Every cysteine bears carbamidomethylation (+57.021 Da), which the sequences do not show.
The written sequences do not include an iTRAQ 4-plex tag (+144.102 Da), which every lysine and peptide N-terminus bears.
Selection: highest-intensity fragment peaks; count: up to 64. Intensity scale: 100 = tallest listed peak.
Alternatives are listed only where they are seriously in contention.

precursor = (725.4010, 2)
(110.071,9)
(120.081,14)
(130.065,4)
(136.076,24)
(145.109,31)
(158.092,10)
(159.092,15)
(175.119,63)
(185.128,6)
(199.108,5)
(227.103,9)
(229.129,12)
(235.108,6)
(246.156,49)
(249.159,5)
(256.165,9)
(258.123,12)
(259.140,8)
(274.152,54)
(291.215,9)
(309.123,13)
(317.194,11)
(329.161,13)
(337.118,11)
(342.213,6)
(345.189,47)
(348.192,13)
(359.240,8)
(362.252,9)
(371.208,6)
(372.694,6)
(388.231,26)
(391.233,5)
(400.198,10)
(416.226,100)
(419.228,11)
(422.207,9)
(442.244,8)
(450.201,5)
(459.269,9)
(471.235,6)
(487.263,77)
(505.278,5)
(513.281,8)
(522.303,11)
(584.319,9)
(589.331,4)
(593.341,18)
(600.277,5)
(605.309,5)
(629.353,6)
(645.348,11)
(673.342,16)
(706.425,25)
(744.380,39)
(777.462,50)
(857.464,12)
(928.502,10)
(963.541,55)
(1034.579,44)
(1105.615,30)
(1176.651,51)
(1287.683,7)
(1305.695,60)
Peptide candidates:
#1 EAAAWALAYIAR 0.99
Modified residues: only the fixed ones
Theoretical neutral mass: 1448.7898 Da
Mass error: -1.6 ppm
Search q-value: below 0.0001
Measured neutral mass: 1448.787 Da
Interpreted peaks: 416.23 is b3, 487.26 is b4, 175.12 is y1, 963.54 is y8, 274.15 is b1, 1176.65 is y11, 777.46 is y7, 246.16 is y2, 345.19 is b2, 1034.58 is y9, 744.38 is b6, 145.11 is intact tag, 1105.62 is y10, 388.23 is a3, 706.43 is y6, 136.08 is imm. Y, 593.34 is y5, 673.34 is b5, 159.09 is imm. W, 348.19 is internal-LAY, 329.16 is internal-AAW, 258.12 is internal-AW, 857.46 is b7, 229.13 is y2-NH3, 522.30 is y4, 317.19 is a2, 419.23 is internal-ALAY, 645.35 is a5, 400.20 is internal-AAAW, 928.50 is b8, 158.09 is y1-NH3, 459.27 is a4, 256.17 is internal-ALA, 442.24 is internal-AWAL, 359.24 is y3, 185.13 is internal-AL, 342.21 is y3-NH3, 371.21 is internal-WAL, 235.11 is internal-AY, 505.28 is y4-NH3

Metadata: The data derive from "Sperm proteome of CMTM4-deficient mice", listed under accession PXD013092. The sample originates from Mus musculus. The digesting enzyme was trypsin. The instrument in this experiment was Q Exactive.